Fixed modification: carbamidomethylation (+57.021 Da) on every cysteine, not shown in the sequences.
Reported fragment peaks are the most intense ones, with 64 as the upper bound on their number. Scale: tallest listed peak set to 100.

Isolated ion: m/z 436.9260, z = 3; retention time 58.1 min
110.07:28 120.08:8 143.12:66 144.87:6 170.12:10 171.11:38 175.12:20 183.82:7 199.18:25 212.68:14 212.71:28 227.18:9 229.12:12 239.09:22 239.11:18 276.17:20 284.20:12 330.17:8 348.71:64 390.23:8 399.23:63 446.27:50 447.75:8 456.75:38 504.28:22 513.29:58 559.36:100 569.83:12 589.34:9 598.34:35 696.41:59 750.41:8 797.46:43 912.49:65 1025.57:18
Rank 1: LGLLDTHLK(ac)TR - confident
Mods: acetylation on K9
Elemental formula: C58H101N17O17
Intensity explained: 90%
Bond coverage: 10 of 10
From protein: Elongation factor 1-gamma (Eef1g, Q9D8N0)
Taxon: Mus musculus
Order not shown by the fragments: none
Ions assigned: immonium H = 110.07, a2 = 143.12, b2 = 171.11, y1 = 175.12, int. LL-CO = 199.18, int. LL = 227.18, int. LD = 229.12, int. TH = 239.11, y2 = 276.17, b3 = 284.20, y5 2+ = 348.71, y6-H2O 2+ = 390.23, y6 2+ = 399.23, y3 = 446.27, y7-H2O 2+ = 447.75, y7 2+ = 456.75, y8-H2O 2+ = 504.28, y8 2+ = 513.29, y4 = 559.36, y9 2+ = 569.83, y10-H2O 2+ = 589.34, y10 2+ = 598.34, y5 = 696.41, b7 = 750.41, y6 = 797.46, y7 = 912.49, y8 = 1025.57

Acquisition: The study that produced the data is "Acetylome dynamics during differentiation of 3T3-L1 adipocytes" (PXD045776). The sample under study is from Mus musculus. Conditions of this sample: strain: 3T3-L1; material: differentiating adipocyte cells; extract: acetyl-lysine peptide immunoaffinity enrichment. Proteins were digested with trypsin. Data were collected on Q Exactive HF.